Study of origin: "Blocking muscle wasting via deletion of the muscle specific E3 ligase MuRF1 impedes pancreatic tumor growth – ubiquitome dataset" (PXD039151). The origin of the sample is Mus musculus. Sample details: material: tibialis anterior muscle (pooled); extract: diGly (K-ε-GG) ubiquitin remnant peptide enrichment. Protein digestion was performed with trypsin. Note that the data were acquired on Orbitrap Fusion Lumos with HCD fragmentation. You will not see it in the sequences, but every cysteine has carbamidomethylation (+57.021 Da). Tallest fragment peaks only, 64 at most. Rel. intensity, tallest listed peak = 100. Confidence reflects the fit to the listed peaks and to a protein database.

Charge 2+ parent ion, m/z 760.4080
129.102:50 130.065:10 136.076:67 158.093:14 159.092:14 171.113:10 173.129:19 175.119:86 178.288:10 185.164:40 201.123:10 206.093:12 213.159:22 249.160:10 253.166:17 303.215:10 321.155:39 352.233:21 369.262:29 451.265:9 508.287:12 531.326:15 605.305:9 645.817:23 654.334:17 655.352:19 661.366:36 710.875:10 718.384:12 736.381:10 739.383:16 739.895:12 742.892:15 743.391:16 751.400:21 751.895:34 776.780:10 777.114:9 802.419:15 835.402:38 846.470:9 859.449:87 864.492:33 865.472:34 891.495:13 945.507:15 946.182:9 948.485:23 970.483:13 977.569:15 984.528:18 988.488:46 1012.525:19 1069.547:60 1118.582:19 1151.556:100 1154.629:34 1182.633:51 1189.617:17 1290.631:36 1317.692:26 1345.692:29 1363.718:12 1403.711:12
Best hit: VLRYEGFFGLYR - 99%
Formula: C74H106N18O17; Calculated monoisotopic mass: 1518.7983 Da; Matched intensity: 68%; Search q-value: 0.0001; Measured neutral mass: 1518.801 Da
Annotated peaks: {"Imm-Y": 136.076, "y1-NH3": 158.093, "GL internal": 171.113, "y1": 175.119, "a2": 185.164, "b2": 213.159, "y2-NH3": 321.155, "b3-NH3": 352.233, "b3": 369.262, "y3": 451.265, "y4": 508.287, "y10-NH3^2+": 645.817, "y10^2+": 654.334, "y5": 655.352, "b5": 661.366, "y11^2+": 710.875, "b6": 718.384, "precursor-H2O^2+": 751.400, "precursor-NH3^2+": 751.895, "y6": 802.419, "y7": 859.449, "y8-H2O": 970.483, "a8": 984.528, "y8": 988.488, "b8": 1012.525, "b9": 1069.547, "y9": 1151.556, "a10": 1154.629, "b10": 1182.633, "y10-NH3": 1290.631, "a11": 1317.692, "b11": 1345.692, "y11-NH3": 1403.711}